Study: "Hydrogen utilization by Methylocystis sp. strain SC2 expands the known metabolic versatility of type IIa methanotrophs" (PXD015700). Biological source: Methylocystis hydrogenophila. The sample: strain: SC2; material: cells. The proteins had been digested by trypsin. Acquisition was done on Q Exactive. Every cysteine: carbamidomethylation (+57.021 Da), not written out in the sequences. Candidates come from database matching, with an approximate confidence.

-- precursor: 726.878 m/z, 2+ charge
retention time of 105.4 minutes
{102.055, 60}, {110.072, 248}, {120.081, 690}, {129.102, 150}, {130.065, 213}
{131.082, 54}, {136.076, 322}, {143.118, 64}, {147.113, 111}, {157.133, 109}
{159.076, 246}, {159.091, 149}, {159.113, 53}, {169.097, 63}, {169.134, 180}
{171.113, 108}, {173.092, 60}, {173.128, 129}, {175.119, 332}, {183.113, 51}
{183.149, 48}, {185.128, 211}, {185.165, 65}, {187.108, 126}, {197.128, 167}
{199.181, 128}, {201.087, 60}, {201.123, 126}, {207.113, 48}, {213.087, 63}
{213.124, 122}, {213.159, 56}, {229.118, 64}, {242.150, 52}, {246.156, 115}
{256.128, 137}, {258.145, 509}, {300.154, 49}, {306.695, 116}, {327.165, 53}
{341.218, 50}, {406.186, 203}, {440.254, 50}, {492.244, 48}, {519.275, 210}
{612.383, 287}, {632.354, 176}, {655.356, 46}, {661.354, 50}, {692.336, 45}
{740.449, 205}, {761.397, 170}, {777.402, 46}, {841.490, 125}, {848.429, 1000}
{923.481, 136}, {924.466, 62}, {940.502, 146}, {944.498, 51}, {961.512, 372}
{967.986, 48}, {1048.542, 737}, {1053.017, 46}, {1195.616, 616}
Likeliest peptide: TGVFSISELLCAR
ID confidence: 99%
Share of listed intensity explained: 55% | Backbone bonds with an ion: 11 of 12 | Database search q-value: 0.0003 | Order not fixed by the main ion series: T1-G2
Annotation: 175.12 is y1, 246.16 is y2, 406.19 is y3, 519.28 is y4, 632.35 is y5, 761.40 is y6, 848.43 is y7, 961.51 is y8, 1048.54 is y9, 1195.62 is y10, 159.08 is b2, 258.15 is b3, 492.24 is b5, 131.08 is a2, 173.13 is internal-SI-CO, 183.11 is internal-SI-H2O, 201.12 is internal-SI, 102.06 is imm. E, 120.08 is imm. F